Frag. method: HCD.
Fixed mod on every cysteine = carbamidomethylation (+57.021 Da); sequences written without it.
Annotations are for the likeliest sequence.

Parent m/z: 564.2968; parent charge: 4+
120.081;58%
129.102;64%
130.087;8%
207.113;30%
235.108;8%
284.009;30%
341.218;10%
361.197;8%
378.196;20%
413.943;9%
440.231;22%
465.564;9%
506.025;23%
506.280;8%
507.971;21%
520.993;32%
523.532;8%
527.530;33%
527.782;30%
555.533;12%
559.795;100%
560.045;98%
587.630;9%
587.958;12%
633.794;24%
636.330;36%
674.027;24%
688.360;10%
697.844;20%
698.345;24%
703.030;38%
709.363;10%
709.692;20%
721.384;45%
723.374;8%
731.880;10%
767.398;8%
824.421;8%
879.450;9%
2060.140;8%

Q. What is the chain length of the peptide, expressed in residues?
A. Number of residues: 21.

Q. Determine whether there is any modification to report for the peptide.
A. None to report.

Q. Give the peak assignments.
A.
378.196	y4
721.384	y8
361.197	y8²⁺
879.450	y10 +SA
440.231	y10²⁺
633.794	y13²⁺ +EEE
697.844	y14²⁺ +K
465.564	y14³⁺
636.330	y18³⁺
674.027	y19³⁺ +L
703.030	y20³⁺ +S
527.530	y20⁴⁺
235.108	b2 +FS
688.360	b11²⁺
731.880	b12²⁺ +S
767.398	b13²⁺ +A
824.421	b15²⁺ +GG
129.102	y1-H2O
130.087	y1-NH3
723.374	b12-NH3²⁺
207.113	a2
559.795	precursor-H2O⁴⁺
560.045	precursor-NH3⁴⁺
120.081	immonium F
527.782	y20⁴⁺ M+1
698.345	y14²⁺ M+1

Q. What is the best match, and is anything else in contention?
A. FSLKQQKKEEESAGGTKGSSK (prob. 0.99)